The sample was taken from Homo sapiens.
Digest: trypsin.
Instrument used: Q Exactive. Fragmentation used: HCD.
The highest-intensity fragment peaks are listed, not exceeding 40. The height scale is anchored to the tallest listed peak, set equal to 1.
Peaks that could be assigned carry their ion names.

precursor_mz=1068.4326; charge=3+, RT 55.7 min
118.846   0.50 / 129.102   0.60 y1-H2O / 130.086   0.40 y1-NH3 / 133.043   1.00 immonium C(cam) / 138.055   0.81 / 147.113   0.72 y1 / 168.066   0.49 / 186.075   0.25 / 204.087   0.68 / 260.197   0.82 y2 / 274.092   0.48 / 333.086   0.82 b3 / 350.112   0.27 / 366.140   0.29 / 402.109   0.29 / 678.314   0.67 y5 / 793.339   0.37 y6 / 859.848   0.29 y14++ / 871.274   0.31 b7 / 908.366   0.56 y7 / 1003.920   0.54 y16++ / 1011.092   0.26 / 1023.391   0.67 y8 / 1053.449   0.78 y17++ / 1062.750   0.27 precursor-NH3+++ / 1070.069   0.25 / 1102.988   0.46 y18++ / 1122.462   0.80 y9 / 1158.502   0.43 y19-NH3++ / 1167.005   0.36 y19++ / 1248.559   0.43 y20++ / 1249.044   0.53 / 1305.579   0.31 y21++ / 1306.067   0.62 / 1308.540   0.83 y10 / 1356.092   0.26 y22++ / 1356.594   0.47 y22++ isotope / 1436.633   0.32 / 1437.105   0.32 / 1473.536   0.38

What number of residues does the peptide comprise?
A total of 26 residues.

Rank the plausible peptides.
1. GDC[Carbamidomethyl]C[Carbamidomethyl]TNYQVVC[Carbamidomethyl]KGESHWVDDDC[Carbamidomethyl]EEIK, probability 99%

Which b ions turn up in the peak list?
b3 and b7.

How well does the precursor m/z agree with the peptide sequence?
Compared with the calculated m/z (1068.4318), the error amounts to +0.7 ppm.

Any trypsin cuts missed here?
Missed sites: 1, after K12.

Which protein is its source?
Autotaxin (ENPP2, Q13822), residues 128 to 153.